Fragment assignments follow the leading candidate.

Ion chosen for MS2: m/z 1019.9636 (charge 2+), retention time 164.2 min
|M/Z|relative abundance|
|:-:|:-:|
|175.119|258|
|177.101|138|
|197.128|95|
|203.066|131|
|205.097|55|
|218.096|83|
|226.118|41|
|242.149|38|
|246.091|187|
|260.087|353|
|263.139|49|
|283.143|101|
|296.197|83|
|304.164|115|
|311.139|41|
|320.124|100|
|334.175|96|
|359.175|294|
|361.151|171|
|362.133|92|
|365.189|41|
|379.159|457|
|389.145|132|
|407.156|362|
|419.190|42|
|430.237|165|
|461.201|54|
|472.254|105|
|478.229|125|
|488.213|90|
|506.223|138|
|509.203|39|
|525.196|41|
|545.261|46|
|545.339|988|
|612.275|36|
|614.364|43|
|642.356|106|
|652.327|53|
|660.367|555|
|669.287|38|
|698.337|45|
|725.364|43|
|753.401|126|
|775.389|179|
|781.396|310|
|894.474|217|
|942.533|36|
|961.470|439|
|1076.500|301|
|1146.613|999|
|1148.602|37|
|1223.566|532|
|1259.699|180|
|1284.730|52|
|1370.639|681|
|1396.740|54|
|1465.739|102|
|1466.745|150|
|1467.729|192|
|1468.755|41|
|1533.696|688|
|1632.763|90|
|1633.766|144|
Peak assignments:
y(1) +R 175.119
y(5) 545.339
y(6) +N(deam) 660.367
y(7) +D 775.389
y(8) +W 961.470
y(9) +D 1076.500
y(10) +F 1223.566
y(11) +F 1370.639
y(12) +Y 1533.696
y(13) +V 1632.763
b(2) +SD 203.066
b(3) +G 260.087
b(4) +F 407.156
b(5) +V 506.223
b(6) +Y 669.287
y(6)-H2O 642.356
b(4)-H2O 389.145
b(5)-H2O 488.213
a(4) 379.159
a(5) 478.229
int(GF-CO) 177.101
int(GF) 205.097
int(VY) 263.139
int(YF-CO) 283.143
int(GFV) 304.164
int(YF) 311.139
int(DGF) 320.124
int(DGFV) 419.190
y(13) isotope 1633.766
Likeliest peptide: SDGFVYFFDWDN(deam)GTLVR
Estimated confidence: secure
Other possibilities: n/a
Modifications: deamidation on N12
Calculated mass: 2037.9109 Da
Error: +0.9 ppm
Backbone bonds with an ion: 12 of 16
Protein match: Coatomer subunit beta' (SEC27, P41811)
Protein's organism: Saccharomyces cerevisiae
Measured neutral mass: 2037.913 Da
Order taken from the database: S1-D2, G13-V16

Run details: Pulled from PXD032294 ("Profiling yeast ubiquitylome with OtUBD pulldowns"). Species: Saccharomyces cerevisiae. Recorded for this sample: material: whole cell lysate, affinity pulldown eluate; medium: YPD; time: mid-exponential phase. Proteolysis was carried out with trypsin. What were the spectra measured on? Q Exactive.